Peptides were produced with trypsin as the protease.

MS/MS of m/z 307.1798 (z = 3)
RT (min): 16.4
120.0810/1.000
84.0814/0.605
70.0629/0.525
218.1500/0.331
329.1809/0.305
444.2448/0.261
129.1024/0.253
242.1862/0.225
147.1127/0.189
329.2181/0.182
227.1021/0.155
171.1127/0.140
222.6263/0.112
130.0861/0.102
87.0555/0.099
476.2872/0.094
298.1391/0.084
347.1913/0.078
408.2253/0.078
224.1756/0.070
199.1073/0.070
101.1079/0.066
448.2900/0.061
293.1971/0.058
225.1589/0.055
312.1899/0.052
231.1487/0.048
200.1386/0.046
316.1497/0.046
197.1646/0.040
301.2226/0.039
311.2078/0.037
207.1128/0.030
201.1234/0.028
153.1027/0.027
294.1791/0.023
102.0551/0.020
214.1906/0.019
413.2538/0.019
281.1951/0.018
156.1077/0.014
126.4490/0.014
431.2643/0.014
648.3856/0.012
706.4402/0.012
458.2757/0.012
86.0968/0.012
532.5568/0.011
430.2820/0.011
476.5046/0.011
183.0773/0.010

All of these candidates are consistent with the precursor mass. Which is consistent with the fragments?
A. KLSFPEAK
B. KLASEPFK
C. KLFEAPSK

Answer: A (KLSFPEAK). Matched fragment ions of the b and y series: 8 for A, 3 for B and 2 for C.

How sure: confident, 99%
Peaks accounted for:
mz,ion
84.0814,immonium K-NH3
86.0968,immonium L/I
101.1079,a1
102.0551,immonium E
120.0810,immonium F
129.1024,y1-H2O
130.0861,y1-NH3
147.1127,y1
156.1077,b3-H2O^2
199.1073,internal PE-CO
200.1386,y2-H2O
201.1234,y2-NH3
214.1906,a2
218.1500,y2
222.6263,y4^2
224.1756,b2-H2O
225.1589,b2-NH3
227.1021,internal PE
242.1862,b2
298.1391,internal PEA
301.2226,a3
311.2078,b3-H2O
312.1899,b3-NH3
329.1809,y3-H2O
329.2181,b3
347.1913,y3
444.2448,y4
448.2900,a4
458.2757,b4-H2O
476.2872,b4